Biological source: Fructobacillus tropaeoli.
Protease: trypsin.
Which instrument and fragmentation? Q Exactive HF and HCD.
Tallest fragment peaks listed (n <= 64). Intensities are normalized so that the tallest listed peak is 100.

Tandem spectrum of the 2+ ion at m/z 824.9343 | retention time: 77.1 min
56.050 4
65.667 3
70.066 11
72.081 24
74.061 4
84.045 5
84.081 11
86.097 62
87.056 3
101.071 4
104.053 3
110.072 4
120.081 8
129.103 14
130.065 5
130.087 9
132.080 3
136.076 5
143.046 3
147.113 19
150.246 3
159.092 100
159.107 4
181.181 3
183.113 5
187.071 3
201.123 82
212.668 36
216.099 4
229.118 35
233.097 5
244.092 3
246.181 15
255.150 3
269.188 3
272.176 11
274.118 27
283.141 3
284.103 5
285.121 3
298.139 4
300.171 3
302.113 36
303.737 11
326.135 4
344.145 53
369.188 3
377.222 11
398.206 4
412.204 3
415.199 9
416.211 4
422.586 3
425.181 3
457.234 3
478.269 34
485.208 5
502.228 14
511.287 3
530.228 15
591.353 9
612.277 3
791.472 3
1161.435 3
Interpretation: DIDWLSQSLITMVK
Probability correct: 99%
Next best: none close
Monoisotopic mass: 1647.8542 Da; Mass error: -0.1 ppm; Share of listed intensity explained: 79%; Backbone bonds with an ion: 9 of 13; From protein: RCK domain (TrkA) (R53137_KAKDMLNK_00689, A0ABM9MT82); Taxon: Fructobacillus tropaeoli
Assigned peaks: 159.092: immonium W, 201.123: a2, 86.097: immonium L/I, 344.145: b3, 302.113: int(DW), 229.118: b2, 478.269: y4, 274.118: int(DW-CO), 72.081: immonium V, 147.113: y1, 530.228: b4, 246.181: y2, 502.228: a4, 129.103: y1-H2O, 272.176: int(WL-CO), 377.222: y3, 84.081: immonium K-NH3, 591.353: y5, 130.087: y1-NH3, 415.199: int(IDW), 84.045: immonium Q-NH3, 233.097: int(TM), 326.135: b3-H2O, 101.071: immonium Q, 216.099: int(SQ), 74.061: immonium T, 416.211: int(LSQS), 300.171: int(WL), 791.472: y7, 104.053: immonium M